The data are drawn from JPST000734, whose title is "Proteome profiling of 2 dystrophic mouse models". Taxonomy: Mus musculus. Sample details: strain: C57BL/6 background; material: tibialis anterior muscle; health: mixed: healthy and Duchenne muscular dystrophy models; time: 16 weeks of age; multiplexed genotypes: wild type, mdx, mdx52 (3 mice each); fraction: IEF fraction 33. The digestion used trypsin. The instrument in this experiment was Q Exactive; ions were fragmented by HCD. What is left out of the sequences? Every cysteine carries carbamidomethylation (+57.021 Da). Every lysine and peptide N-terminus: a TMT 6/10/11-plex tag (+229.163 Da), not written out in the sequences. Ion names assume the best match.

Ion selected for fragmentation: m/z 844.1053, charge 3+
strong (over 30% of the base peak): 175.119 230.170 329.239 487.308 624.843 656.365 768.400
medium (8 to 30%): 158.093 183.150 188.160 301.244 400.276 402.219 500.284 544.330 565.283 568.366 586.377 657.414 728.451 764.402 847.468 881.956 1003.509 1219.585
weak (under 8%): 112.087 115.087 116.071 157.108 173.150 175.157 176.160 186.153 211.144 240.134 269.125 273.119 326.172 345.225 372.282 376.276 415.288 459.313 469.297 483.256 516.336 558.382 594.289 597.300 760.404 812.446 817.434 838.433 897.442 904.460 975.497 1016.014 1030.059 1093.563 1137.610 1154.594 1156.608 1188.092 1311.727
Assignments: Imm-R-NH3 = 112.087, y1-H2O = 157.108, y1-NH3 = 158.093, y1 = 175.119, internal-PL-CO = 183.150, internal-PL = 211.144, tag ion = 230.170, internal-PGN = 269.125, y2-NH3 = 273.119, a1 = 301.244, internal-PLD = 326.172, b1 = 329.239, a2 = 372.282, b2 = 400.276, internal-GK = 415.288, a3 = 459.313, b3-H2O = 469.297, y4-NH3 = 483.256, b3 = 487.308, y4 = 500.284, internal-GKE = 544.330, a4 = 558.382, b4-H2O = 568.366, b4 = 586.377, internal-PGNPLD = 594.289, y5-NH3 = 597.300, y10++ = 656.365, b5 = 657.414, b6 = 728.451, y12++ = 764.402, y7 = 768.400, b12++ = 817.434, precursor-NH3+++ = 838.433, b13++ = 881.956, y8 = 897.442, b8 = 1003.509, b16++ = 1016.014, b10 = 1219.585, y10 = 1311.727
Peptide candidates:
1. VASVAACDTDGKEPGNPLDR, very high
Error: +1.6 ppm | Intensity explained: 75% | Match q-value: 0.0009 | Protein: Transcription elongation factor, mitochondrial (Tefm, Q5SSK3) | Protein's organism: Mus musculus